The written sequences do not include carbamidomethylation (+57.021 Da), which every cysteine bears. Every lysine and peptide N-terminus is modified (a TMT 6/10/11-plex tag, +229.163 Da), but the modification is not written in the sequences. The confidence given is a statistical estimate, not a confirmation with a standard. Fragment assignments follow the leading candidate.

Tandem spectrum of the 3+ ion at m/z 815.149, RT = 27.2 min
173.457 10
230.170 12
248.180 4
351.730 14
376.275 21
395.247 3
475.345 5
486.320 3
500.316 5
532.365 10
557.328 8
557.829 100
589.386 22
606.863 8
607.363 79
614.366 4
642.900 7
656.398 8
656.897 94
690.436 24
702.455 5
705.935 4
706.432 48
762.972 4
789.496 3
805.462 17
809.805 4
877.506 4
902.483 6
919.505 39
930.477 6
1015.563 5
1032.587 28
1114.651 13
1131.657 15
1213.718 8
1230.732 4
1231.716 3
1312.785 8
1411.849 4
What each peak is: whole tag at 230.17, b2++ at 351.73, y1 at 376.28, b3++ at 395.25, y2 at 475.35, b5++ at 500.32, y3 at 532.37, y9-H2O++ at 557.33, b6++ at 557.83, y4 at 589.39, y10-H2O++ at 606.86, b7++ at 607.36, y11-H2O++ at 656.40, b8++ at 656.90, y5 at 690.44, b2 at 702.46, b9++ at 706.43, b10++ at 762.97, y6 at 805.46, b12++ at 877.51, y7-NH3 at 902.48, y7 at 919.51, y8-NH3 at 1015.56, y8 at 1032.59, b6 at 1114.65, y9 at 1131.66, b7 at 1213.72, y10 at 1230.73, b8 at 1312.79, b9 at 1411.85
Best match: KDSPLDVVVINDTGGVK (99%)
Mods: only the fixed ones
Molecular formula: C100[13C]12H190N23[15N]3O33
Monoisotopic mass: 2442.4302 Da
Cleavages seen: 14 of 16
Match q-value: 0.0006
Order taken from the database: K1-D2, P4-L5

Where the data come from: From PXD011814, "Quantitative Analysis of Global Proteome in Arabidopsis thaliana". The sample was obtained from Arabidopsis thaliana. Recorded for this sample: material: seedling. The proteins underwent trypsin digestion. Fragmentation by HCD; spectra measured on Q Exactive.